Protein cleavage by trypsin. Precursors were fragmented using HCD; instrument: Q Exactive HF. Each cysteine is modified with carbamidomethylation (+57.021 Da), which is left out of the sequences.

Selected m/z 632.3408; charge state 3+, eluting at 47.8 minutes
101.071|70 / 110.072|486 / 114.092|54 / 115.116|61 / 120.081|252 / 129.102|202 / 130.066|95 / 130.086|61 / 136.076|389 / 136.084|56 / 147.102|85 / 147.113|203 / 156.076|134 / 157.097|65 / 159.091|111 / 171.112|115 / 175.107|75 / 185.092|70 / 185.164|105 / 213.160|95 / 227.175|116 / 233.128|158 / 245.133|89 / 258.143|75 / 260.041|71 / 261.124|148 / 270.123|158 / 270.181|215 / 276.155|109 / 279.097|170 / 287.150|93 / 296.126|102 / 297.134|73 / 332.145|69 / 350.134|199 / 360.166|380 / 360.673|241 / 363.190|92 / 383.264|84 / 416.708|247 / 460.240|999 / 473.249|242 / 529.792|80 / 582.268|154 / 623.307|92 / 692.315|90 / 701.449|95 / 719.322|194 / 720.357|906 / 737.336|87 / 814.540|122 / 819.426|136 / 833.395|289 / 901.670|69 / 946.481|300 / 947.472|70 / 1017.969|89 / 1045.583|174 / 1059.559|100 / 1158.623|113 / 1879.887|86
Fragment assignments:
147.11  y1
276.16  y2
363.19  y3
460.24  y4
623.31  y5
720.36  y6
819.43  y7
737.34  b6
129.10  y1-H2O
130.09  y1-NH3
258.14  y2-H2O
130.07  y2-NH3 2+
297.13  b2-H2O
582.27  b5-H2O
719.32  b6-H2O
360.17  b6-H2O 2+
833.40  b7-NH3
416.71  b7-H2O 2+
946.48  b8-NH3
473.25  b8-H2O 2+
1059.56  b9-NH3
529.79  b9-H2O 2+
1158.62  b10-NH3
101.07  a1
287.15  a2
157.10  GV internal
185.09  PS internal
185.16  IV-CO internal
213.16  IV internal
227.18  IL internal
233.13  PY-CO internal
261.12  PY internal
110.07  Imm-H
136.08  Imm-Y
159.09  Imm-W
Top candidate: QWGVEHILIVPYPSEK [near certain, 99%]
Mods: none; Calculated mass: 1893.9989 Da; Bonds covered: 8 of 15; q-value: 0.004; Order not shown by the fragments: Q1-H6